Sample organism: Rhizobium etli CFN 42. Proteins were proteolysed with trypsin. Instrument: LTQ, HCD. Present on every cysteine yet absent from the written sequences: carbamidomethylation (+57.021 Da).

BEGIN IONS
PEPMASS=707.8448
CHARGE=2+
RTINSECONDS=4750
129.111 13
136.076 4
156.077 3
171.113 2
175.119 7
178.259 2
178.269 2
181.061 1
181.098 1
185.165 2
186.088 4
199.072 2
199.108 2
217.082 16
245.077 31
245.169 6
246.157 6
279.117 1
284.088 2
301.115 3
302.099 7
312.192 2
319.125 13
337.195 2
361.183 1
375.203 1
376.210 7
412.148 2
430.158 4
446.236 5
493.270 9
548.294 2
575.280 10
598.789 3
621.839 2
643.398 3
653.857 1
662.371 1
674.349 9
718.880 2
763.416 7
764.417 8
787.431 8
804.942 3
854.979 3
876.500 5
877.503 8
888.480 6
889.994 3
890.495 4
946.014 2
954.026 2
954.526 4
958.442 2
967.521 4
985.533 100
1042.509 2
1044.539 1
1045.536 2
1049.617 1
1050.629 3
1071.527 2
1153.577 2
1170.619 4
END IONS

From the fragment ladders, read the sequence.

At charge 2+, a precursor m/z of 707.8448 gives a neutral mass of 1413.675 Da.

Take water plus a proton (19.018) as the start and read the y series from the C-terminus:
y1 175.119: +156.101 = R
y2 246.157: +71.038 = A
y3 375.203: +129.046 = E
y4 446.236: +71.033 = A
y5 575.280: +129.044 = E
y6 674.349: +99.069 = V
y7 787.431: +113.082 = L/I
y8 888.480: +101.049 = T
y9 985.533: +97.053 = P
y11 1170.619: +185.086 = a gap (could be A + N, or G + Q, in either order)
Interval from the last y ion to the full peptide (MH+): 244.06 = a gap (could be D + E, in either order)

b ions: N-terminus first, starting mass one proton (1.007):
b2 245.077: +244.070 = a gap (could be D + E, or M(+15.99) + P, in either order)
b3 302.099: +57.022 = G
b4 430.158: +128.059 = Q

Reading, N- to C-terminus: [244.070]GQPTLVEAEAR (unresolved stretches are given as masses). L is written for L/I.

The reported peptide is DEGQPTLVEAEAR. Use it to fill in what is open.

DE accounts for the 244.070 gap (calc. 244.070).
The whole peptide comes to 1413.674 Da, against 1413.675 measured.

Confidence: 0.99
Assigned peaks: internal PT-CO (171.113), y1 (175.119), internal PT-H2O (181.098), internal GQ (186.088), internal PT (199.108), a2 (217.082), b2 (245.077), y2 (246.157), b3-H2O (284.088), b3 (302.099), internal PTL (312.192), y3 (375.203), b4-H2O (412.148), b4 (430.158), y4 (446.236), y9 2+ (493.270), y10-H2O 2+ (548.294), y5 (575.280), y6 (674.349), y7 (787.431), y8 (888.480), y9-H2O (967.521), y9 (985.533), y11-NH3 (1153.577), y11 (1170.619)